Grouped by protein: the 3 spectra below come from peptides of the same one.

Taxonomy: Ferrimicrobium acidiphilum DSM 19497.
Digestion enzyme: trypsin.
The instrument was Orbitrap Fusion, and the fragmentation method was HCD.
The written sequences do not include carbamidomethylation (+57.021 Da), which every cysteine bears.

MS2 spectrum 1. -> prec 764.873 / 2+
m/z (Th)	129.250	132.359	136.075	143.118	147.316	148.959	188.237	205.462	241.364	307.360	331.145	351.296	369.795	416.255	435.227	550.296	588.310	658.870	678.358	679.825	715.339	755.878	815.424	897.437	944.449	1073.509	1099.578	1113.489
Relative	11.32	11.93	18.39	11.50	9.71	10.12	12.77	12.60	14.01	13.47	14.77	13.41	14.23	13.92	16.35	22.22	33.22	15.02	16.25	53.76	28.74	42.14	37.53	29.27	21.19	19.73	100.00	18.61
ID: VAGLDQ(deam)EHFDGIAR - 0.98
Identified fragments: 143.118 a(2)+, 416.255 y(4)+, 678.358 y(6)+, 679.825 y(12)++, 715.339 y(13)++, 755.878 precursor-H2O++, 815.424 y(7)+, 944.449 y(8)+, 1073.509 y(9)+, 1113.489 b(10)+

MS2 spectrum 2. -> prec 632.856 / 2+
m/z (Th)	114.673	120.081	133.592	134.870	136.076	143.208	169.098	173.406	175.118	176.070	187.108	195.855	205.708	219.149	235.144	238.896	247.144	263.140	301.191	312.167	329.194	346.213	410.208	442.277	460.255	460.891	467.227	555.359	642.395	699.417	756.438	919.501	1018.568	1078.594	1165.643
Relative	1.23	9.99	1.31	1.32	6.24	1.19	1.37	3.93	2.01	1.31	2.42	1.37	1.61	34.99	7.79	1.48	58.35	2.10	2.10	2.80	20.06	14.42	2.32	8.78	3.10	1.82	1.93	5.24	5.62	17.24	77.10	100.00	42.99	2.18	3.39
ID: VFVYGGSILPGR - 0.99
Identified fragments: 120.081 F immonium, 136.076 Y immonium, 175.118 y(1)+, 219.149 a(2)+, 235.144 VY-CO internal, 247.144 b(2)+, 263.140 VY internal, 312.167 y(3)-NH3+, 329.194 y(3)+, 346.213 b(3)+, 410.208 FVY internal, 442.277 y(4)+, 460.255 y(9)++, 467.227 FVYG internal, 555.359 y(5)+, 642.395 y(6)+, 699.417 y(7)+, 756.438 y(8)+, 919.501 y(9)+, 1018.568 y(10)+, 1165.643 y(11)+

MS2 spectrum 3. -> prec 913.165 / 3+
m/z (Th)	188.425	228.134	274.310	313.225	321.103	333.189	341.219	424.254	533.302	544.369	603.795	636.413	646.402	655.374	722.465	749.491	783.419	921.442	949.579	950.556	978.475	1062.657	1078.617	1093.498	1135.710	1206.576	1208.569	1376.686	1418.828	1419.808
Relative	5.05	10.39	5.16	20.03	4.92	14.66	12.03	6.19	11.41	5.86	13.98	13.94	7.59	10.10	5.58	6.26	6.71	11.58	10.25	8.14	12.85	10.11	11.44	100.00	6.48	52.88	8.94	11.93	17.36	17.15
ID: IGGIPVVLAELLDAGLLN(deam)GDCLTVTGR - 0.99
Identified fragments: 228.134 b(3)+, 313.225 a(4)+, 333.189 y(3)+, 341.219 b(4)+, 533.302 y(5)+, 603.795 y(11)++, 636.413 b(7)+, 749.491 b(8)+, 921.442 y(8)+, 949.579 b(10)+, 978.475 y(9)+, 1062.657 b(11)+, 1093.498 y(10)+, 1206.576 y(11)+, 1376.686 y(13)+, 1418.828 b(15)+

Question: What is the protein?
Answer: Dihydroxy-acid dehydratase (ilvD, A0A0D8FWM1).

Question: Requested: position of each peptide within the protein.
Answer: VFVYGGSILPGR (146-157), IGGIPVVLAELLDAGLLNGDCLTVTGR (325-351), VAGLDQEHFDGIAR (399-412).

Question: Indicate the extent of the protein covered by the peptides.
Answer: 53 of 561 residues (9%).